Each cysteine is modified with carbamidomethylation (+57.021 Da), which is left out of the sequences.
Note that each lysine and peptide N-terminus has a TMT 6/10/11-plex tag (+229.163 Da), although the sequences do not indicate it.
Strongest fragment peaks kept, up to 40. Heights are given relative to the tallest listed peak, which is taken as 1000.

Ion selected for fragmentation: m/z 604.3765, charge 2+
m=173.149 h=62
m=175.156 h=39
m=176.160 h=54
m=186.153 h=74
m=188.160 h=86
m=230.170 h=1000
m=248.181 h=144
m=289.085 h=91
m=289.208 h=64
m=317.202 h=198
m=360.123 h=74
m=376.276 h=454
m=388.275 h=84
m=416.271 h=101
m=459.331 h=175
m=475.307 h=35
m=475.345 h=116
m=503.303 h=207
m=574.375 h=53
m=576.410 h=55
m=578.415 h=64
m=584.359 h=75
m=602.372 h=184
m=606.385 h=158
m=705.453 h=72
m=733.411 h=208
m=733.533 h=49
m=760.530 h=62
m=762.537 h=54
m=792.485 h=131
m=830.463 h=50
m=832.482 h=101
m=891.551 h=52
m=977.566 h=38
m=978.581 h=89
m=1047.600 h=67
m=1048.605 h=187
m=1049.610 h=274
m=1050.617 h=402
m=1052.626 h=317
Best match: SVSVMVK - firm
Chemical formula: C48[13C]8H100N10[15N]2O14S
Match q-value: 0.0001
Measured neutral mass: 1206.738 Da
Assignments: 376.276 y1; 475.345 y2; 606.385 y3; 705.453 y4; 792.485 y5; 891.551 y6; 317.202 b1; 416.271 b2; 503.303 b3; 602.372 b4; 733.411 b5; 832.482 b6; 584.359 b4-H2O; 289.208 a1; 388.275 a2; 475.307 a3; 574.375 a4; 230.170 whole tag

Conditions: The sample was sourced from Mus musculus. Experimental condition: strain: C57BL/6 background; material: tibialis anterior muscle; health: mixed: healthy and Duchenne muscular dystrophy models; time: 16 weeks of age; multiplexed genotypes: wild type, mdx, mdx52 (3 mice each). Digested with trypsin. The measurements used Q Exactive as the mass spectrometer and HCD for fragmentation.